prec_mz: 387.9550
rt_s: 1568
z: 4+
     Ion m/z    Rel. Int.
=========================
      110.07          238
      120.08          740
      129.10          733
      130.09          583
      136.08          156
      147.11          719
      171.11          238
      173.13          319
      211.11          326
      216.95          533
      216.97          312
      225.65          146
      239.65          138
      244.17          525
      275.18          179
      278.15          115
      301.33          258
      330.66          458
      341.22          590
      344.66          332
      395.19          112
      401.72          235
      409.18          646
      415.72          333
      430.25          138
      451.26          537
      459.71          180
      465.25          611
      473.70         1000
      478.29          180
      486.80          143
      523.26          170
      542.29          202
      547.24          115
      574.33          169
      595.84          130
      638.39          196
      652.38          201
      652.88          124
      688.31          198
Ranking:
1. SRTMPRTVPGSTMK 90%
Modified residues: none | Elemental formula: C63H113N21O20S2 | Precursor mass error: -0.2 ppm | Intensity explained: 26% | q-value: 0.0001 | Protein: Adhesion G protein-coupled receptor B2 (Adgrb2, Q8CGM1) | Location: 1436-1449 | Observed mass: 1547.791 Da
Assigned peaks:
147.11: y1
278.15: y2
523.26: y5
415.72: b7++
465.25: b8++
542.29: b10++
129.10: y1-H2O
130.09: y1-NH3

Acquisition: Sample origin: Mus musculus. Sample details: strain: C57BL/10J; extract: SDS lysate, MED FASP LysC and trypsin digest. The proteins underwent trypsin digestion. Acquisition details: instrument Q Exactive HF, fragmentation HCD.